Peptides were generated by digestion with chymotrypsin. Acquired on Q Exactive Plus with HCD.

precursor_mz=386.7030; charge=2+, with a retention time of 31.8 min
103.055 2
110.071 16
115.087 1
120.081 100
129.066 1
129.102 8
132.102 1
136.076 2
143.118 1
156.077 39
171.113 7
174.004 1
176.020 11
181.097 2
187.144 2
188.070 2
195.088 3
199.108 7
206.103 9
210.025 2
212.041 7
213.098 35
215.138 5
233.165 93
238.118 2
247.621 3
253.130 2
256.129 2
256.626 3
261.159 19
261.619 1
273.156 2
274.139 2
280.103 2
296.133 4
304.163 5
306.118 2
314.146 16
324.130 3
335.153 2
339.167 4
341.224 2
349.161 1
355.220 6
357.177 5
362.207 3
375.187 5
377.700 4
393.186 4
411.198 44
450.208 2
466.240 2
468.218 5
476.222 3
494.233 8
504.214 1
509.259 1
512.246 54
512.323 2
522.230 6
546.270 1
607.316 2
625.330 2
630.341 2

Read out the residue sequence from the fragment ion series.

The precursor ion at m/z 386.7030 carries charge 2+, so its neutral mass is 771.391 Da.

Series: y; read from: C-terminus; start: water plus a proton (19.018):
y1 156.077: +137.059 = H
y2 213.098: +57.021 = G
y3 314.146: +101.048 = T
y4 411.198: +97.052 = P
y5 512.246: +101.048 = T
y6 625.330: +113.084 = L/I
Step from the last y ion to MH+: 147.07 = F

The b-ion series, read from the N-terminus, with a start of 1.007 (one proton):
b2 261.159: +260.152 = a gap that may be F + L/I (this step gives no order)
b3 362.207: +101.048 = T

Calculated mass 771.392 Da; matched peptide FITPTGH. Caveat: nothing in these steps tells L from I.

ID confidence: 99%
Explained peaks:
ion	m/z
imm(H)	110.07
imm(F)	120.08
y1	156.08
internal TP-28	171.11
internal TP-18	181.10
internal IT-28	187.14
y2-18	195.09
internal TP	199.11
y4^2	206.10
y2	213.10
internal IT	215.14
a2	233.17
internal PTG-18	238.12
y5-18^2	247.62
internal PTG	256.13
y5^2	256.63
b2	261.16
y3-18	296.13
y6-18^2	304.16
y3	314.15
internal TPTG	357.18
b3	362.21
parent-18^2	377.70
y4-18	393.19
y4	411.20
y5-18	494.23
y5	512.25
y6-18	607.32
y6	625.33